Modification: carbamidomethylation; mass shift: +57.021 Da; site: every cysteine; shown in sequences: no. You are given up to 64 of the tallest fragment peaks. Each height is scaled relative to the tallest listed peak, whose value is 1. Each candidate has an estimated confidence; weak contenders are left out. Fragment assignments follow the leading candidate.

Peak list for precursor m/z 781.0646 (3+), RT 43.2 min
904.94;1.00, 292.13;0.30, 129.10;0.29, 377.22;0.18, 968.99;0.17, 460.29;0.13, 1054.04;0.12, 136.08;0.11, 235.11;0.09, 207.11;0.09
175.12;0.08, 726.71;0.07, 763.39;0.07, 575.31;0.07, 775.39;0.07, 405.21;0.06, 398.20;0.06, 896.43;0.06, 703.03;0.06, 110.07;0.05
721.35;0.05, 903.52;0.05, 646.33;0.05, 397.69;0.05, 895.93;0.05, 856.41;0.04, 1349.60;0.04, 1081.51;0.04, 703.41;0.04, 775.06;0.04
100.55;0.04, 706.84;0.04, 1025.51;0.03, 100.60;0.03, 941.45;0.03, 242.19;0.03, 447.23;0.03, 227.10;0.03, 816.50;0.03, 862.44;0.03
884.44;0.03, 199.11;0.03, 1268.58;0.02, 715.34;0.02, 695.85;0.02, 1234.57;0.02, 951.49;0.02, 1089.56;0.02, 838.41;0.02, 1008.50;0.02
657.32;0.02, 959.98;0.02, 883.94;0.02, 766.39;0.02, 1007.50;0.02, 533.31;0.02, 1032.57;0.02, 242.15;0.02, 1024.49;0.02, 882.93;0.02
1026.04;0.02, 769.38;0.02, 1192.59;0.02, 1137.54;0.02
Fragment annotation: immonium Y (136.08); y1 (175.12); int. PT (199.11); a2 (207.11); b2 (235.11); int. AGL (242.15); int. LK (242.19); b3 (292.13); a4 (377.22); b4 (405.21); y4 (460.29); b5 (533.31); y5 (575.31); y12++ (695.85); y19+++ (703.03); y6 (703.41); y20+++ (726.71); precursor-H2O+++ (775.06); precursor-NH3+++ (775.39); y7 (816.50); b8 (838.41); y15++ (856.41); b16++ (883.94); b16++ isotope (884.44); y16-H2O++ (895.93); y16-NH3++ (896.43); y8 (903.52); y16++ (904.94); b17++ (941.45); b9 (951.49); y17-H2O++ (959.98); y17++ (968.99); y9 (1032.57); y19++ (1054.04); y20++ (1089.56); y10 (1192.59)
Match: YAGLKPGELPTCESLKDTIAR, carrying a sodium ion in place of a proton (+21.982 Da) at an undetermined site (prob. 90%)
Species: Homo sapiens

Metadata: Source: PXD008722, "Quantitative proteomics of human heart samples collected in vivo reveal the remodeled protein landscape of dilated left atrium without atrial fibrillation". Sample organism: Homo sapiens. Experimental condition: material: right atrium biopsy; clinical group: mitral valve regurgitation; fraction: 12. For digestion, trypsin was used. The mass spectrometer used was Q Exactive, with HCD as the fragmentation method.